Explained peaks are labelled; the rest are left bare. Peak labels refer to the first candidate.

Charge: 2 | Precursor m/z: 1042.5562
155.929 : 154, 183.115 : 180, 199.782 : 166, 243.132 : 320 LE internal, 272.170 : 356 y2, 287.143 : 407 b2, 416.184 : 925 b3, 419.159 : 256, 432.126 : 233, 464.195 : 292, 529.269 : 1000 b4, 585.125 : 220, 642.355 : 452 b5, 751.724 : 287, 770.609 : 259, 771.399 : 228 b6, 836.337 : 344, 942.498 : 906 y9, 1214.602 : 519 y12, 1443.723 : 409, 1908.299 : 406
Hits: {"(ac)-MLELIEVNGTPGSQLSTPR": "fairly high, 90%"}
PTMs: acetylation on the N-terminus; Elemental formula: C89H150N24O31S; Theoretical neutral mass: 2083.0620 Da; Precursor error: +17.2 ppm; Share of listed intensity explained: 61%; Bond coverage: 8 of 18; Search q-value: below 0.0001; Protein match: non-specific serine/threonine protein kinase (Dclk1, A0A0G2JEN4); Location: 1-19; Order not shown by the fragments: M1-L2, N8-T10, P11-T17, P18-R19

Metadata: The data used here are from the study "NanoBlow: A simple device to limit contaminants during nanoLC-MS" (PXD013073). The sample was sourced from Mus musculus. The sample: material: brain tryptic digest; dose: 100 ng peptide injected. Enzymatic digestion was performed using trypsin. Tandem mass spectra were obtained on Q Exactive by means of HCD fragmentation.